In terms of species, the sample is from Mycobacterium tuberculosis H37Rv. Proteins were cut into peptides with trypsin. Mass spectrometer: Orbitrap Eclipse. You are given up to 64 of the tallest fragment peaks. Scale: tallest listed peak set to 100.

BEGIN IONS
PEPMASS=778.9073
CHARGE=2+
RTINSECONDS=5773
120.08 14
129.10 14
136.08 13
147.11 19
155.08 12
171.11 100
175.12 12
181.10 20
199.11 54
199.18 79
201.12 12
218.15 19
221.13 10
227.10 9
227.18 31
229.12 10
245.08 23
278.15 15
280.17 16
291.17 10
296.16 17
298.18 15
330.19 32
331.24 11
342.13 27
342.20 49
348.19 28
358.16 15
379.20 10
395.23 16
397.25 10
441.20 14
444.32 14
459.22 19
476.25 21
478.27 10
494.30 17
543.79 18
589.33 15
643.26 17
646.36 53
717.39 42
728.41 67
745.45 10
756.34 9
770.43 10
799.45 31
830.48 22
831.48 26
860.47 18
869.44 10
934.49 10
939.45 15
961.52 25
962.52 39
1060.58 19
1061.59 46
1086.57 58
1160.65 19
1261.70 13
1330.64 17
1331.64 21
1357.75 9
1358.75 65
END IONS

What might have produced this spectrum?
LLDEPEDVSDLLAK (99%)

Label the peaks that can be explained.
129.10 (y(1)-H2O) | 147.11 (y(1)) | 199.18 (a(2)) | 201.12 (y(2)-NH3) | 218.15 (y(2)) | 227.18 (b(2)) | 331.24 (y(3)) | 342.13 (internal DEP) | 342.20 (b(3)) | 358.16 (internal LDE) | 441.20 (internal PEDV) | 444.32 (y(4)) | 543.79 (y(10)^2) | 643.26 (internal PEDVSD) | 745.45 (y(7)) | 860.47 (y(8)) | 1086.57 (y(10)) | 1330.64 (y(12)) | 1331.64 (y(12) 13C)
Probable co-eluting peptide: TPPTVVMLAGLQGSGK (2+, m/z 778.43): 199.11 (b(2)) | 291.17 (y(3)) | 296.16 (b(3)) | 348.19 (y(4)) | 476.25 (y(5)) | 589.33 (y(6)) | 717.39 (y(8)) | 830.48 (y(9)) | 961.52 (y(10)) | 1060.58 (y(11)) | 1357.75 (y(14))